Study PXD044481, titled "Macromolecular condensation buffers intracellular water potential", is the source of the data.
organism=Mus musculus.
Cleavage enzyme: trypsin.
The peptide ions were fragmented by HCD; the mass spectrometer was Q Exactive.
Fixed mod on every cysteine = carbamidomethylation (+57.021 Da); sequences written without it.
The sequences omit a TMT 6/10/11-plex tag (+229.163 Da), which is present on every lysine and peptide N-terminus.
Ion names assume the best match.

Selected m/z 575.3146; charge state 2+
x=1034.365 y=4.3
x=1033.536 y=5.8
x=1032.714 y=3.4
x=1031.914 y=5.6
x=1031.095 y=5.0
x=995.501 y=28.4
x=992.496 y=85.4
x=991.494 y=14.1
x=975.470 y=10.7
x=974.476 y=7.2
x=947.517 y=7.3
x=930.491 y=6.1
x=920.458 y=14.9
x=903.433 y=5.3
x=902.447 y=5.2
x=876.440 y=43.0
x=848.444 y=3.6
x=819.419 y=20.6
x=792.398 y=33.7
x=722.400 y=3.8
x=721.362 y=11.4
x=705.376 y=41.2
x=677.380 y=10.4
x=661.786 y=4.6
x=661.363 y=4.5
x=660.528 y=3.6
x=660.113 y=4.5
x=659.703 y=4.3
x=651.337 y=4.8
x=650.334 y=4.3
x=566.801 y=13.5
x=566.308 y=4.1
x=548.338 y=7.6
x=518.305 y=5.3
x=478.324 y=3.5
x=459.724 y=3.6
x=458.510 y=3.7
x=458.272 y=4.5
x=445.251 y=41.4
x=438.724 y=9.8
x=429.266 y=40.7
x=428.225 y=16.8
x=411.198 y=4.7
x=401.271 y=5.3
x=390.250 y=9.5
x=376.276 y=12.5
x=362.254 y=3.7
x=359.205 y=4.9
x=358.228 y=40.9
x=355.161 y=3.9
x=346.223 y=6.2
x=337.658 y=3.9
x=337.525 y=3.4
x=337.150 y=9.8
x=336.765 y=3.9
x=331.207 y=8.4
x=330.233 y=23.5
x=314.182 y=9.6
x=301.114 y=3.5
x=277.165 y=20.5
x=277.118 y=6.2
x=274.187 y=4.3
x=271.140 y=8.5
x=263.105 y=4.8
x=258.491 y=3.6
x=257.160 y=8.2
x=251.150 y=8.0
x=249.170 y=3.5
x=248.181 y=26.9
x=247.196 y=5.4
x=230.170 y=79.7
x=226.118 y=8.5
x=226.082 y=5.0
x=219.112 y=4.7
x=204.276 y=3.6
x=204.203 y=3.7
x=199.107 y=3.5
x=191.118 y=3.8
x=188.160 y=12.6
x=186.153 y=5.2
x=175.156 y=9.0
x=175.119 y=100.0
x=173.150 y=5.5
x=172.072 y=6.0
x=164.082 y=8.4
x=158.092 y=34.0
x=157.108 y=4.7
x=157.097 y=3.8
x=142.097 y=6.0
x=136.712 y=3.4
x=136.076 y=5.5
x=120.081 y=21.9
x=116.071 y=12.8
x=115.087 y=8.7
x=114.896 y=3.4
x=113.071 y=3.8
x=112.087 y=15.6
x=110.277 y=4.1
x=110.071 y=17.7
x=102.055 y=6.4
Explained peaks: 175.119 is y(1) +R, 274.187 is y(2) +V, 331.207 is y(3) +G, 445.251 is y(4) +N, 721.362 is y(6) +FE, 792.398 is y(7) +A, 358.228 is b(1) +Q, 429.266 is b(2) +A, 705.376 is b(4) +FE, 819.419 is b(5) +N, 876.440 is b(6) +G, 157.108 is y(1)-H2O, 158.092 is y(1)-NH3, 257.160 is y(2)-NH3, 314.182 is y(3)-NH3, 428.225 is y(4)-NH3, 330.233 is a(1), 401.271 is a(2), 548.338 is a(3), 677.380 is a(4), 848.444 is a(6), 566.308 is precursor-H2O++, 566.801 is precursor-NH3++, 157.097 is internal-GV, 172.072 is internal-NG, 191.118 is internal-AF-CO, 219.112 is internal-AF, 271.140 is internal-NGV, 277.118 is internal-FE, 301.114 is internal-ENG, 102.055 is Imm-E, 112.087 is Imm-R-NH3, 120.081 is Imm-F, 230.170 is tag ion
Best hit: QAFENGVR 99%
Modified residues: only the fixed ones
Matched intensity: 56%
Backbone bonds with an ion: 6 of 7
Source protein: Proprotein convertase subtilisin/kexin type 5 (Pcsk5, Q04592)
Residues: 292-299
Protein's organism: Mus musculus
Observed mass: 1148.615 Da
Order taken from the database: F3-E4